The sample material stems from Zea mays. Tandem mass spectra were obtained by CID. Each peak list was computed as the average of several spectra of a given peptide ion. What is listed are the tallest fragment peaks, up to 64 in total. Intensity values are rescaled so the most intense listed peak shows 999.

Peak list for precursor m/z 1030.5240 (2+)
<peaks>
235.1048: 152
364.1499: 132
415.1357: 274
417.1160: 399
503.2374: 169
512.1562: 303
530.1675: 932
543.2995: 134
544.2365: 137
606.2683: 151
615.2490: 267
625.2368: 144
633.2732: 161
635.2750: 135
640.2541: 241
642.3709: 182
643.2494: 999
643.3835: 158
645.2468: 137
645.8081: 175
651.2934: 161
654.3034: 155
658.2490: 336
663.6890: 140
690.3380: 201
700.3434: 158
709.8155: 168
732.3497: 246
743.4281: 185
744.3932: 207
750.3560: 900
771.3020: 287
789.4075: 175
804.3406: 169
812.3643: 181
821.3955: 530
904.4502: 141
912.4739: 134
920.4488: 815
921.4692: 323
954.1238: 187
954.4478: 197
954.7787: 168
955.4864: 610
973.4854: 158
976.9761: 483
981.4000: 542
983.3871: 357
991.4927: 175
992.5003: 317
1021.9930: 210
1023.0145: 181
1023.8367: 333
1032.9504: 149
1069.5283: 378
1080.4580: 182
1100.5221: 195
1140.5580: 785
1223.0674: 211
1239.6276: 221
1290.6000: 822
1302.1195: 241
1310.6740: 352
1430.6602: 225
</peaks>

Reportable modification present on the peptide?
No, none.

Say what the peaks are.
[(750.3560, "b7"), (920.4488, "b9"), (1140.5580, "y10"), (955.4864, "y8"), (821.3955, "b8"), (1069.5283, "y9"), (1310.6740, "y12"), (732.3497, "b7-H2O"), (1239.6276, "y11"), (1021.9930, "prec-NH3^2"), (744.3932, "y6"), (991.4927, "b10"), (633.2732, "b6-H2O"), (651.2934, "b6"), (973.4854, "b10-H2O"), (235.1048, "b2"), (904.4502, "y17-H2O^2"), (364.1499, "b3")]

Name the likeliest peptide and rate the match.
{"SFESSLVAVANPNQQALER": 0.99}

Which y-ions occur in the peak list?
y6, y8, y9, y10, y11 and y12.

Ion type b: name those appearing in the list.
b2, b3, b6, b7, b8, b9 and b10.

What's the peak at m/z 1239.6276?
m/z 1239.6276 is assigned as y11, that is, the last 11 residues (VANPNQQALER), charge 1+.